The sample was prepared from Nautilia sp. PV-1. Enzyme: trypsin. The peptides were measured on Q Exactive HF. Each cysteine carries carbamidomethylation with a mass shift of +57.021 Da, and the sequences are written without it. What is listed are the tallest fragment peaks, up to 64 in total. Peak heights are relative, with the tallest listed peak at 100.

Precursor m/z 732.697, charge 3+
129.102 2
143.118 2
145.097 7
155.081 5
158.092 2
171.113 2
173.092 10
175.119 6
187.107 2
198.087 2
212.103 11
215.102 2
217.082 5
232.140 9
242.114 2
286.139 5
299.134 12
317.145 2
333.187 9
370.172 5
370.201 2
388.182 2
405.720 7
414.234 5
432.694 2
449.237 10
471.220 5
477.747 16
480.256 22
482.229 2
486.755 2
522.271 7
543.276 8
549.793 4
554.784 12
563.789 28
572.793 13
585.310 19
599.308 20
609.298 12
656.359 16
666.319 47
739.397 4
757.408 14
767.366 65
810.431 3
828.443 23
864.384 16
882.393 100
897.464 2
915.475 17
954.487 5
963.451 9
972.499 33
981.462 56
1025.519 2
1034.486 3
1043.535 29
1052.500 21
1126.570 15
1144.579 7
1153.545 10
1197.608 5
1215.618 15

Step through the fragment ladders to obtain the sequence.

Charge 3+ and m/z 732.697 put the neutral mass of the precursor at 2195.069 Da.

Reading from the C-terminal end, the y series starts at water plus a proton (19.018):
y1 175.119: +156.101 = R
y2 232.140: +57.021 = G
y3 333.187: +101.047 = T
y4 480.256: +147.069 = F
y5 609.298: +129.042 = E
y6 666.319: +57.021 = G
y7 767.366: +101.047 = T
y8 882.393: +115.027 = D
y9 981.462: +99.069 = V
y10 1052.500: +71.038 = A
y11 1153.545: +101.045 = T
Taking the last y ion from MH+ leaves 1042.53 = unidentified residues

The b ions, taken from the N-terminus, build up from a proton (1.007):
b 414.234: +413.227 = unidentified residues
b 543.276: +129.042 = E
b 656.359: +113.083 = L/I
b 757.408: +101.049 = T
b 828.443: +71.035 = A
b 915.475: +87.032 = S
b 972.499: +57.024 = G
b 1043.535: +71.036 = A
b 1144.579: +101.044 = T
b 1215.618: +71.039 = A

The steps fix [gap 413.227]ELTASGATAVDTGEFTGR, where a mass stands for residues that they leave open. Each L may be isoleucine.

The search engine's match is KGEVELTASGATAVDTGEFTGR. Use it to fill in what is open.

413.227 = KGEV (calculated 413.227)
The whole peptide comes to 2195.071 Da, against 2195.069 measured.

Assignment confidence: 0.99
Fragment matches: {"143.118": "AV-CO internal", "145.097": "TA-CO internal", "155.081": "TA-H2O internal", "158.092": "y1-NH3+", "171.113": "AV internal", "173.092": "TA internal", "175.119": "y1+", "187.107": "VD-CO internal", "215.102": "VD internal", "217.082": "DT internal", "232.140": "y2+", "286.139": "GEV internal", "317.145": "TASG internal", "333.187": "y3+", "370.201": "b7-H2O++", "405.720": "b8-H2O++", "414.234": "b4+", "432.694": "y8-H2O++", "449.237": "b9-H2O++", "477.747": "b10-H2O++", "480.256": "y4+", "482.229": "y9-H2O++", "486.755": "b10++", "522.271": "b11++", "543.276": "b5+", "563.789": "b12-H2O++", "572.793": "b12++", "599.308": "b13-H2O++", "609.298": "y5+", "656.359": "b6+", "666.319": "y6+", "739.397": "b7-H2O+", "757.408": "b7+", "767.366": "y7+", "810.431": "b8-H2O+", "828.443": "b8+", "864.384": "y8-H2O+", "882.393": "y8+", "897.464": "b9-H2O+", "915.475": "b9+", "954.487": "b10-H2O+", "963.451": "y9-H2O+", "972.499": "b10+", "981.462": "y9+", "1025.519": "b11-H2O+", "1034.486": "y21++", "1043.535": "b11+", "1052.500": "y10+", "1126.570": "b12-H2O+", "1144.579": "b12+", "1153.545": "y11+", "1197.608": "b13-H2O+", "1215.618": "b13+"}